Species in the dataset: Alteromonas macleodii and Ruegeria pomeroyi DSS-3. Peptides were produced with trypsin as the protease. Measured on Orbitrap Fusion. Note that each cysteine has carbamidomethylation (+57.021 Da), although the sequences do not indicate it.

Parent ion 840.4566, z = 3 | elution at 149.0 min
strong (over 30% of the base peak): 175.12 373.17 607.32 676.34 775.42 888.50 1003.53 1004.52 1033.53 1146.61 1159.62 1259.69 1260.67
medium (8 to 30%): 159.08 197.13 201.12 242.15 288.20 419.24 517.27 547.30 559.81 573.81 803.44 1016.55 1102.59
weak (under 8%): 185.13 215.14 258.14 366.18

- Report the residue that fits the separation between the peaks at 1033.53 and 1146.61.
  The gap equals 113.08 and corresponds to leucine or isoleucine (L/I), which has a residue mass of 113.08.

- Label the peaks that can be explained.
  175.12 y1
288.20 y2
419.24 y3
547.30 y4
676.34 y5
775.42 y6
888.50 y7
1003.53 y8
1102.59 y9
1159.62 y10
1260.67 y11
242.15 b2
607.32 b5
803.44 b7
1033.53 b9
517.27 b9^2
1146.61 b10
573.81 b10^2
1259.69 b11
1016.55 y18-18^2
159.08 int TG
197.13 int PV
201.12 int VT
215.14 int IT
258.14 int TGV
366.18 int VEH
373.17 int TGVD

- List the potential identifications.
  LQVEHPVTELITGVDLVEQMIR
Probability correct: 0.99
Could also be: nothing close

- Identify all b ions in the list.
  b2, b5, b7, b9, b10 and b11.

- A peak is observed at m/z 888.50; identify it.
  The ion observed at m/z 888.50 is y7. It represents the last 7 residues (LVEQMIR), charge 1+.

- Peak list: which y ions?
  y1, y2, y3, y4, y5, y6, y7, y8, y9, y10 and y11.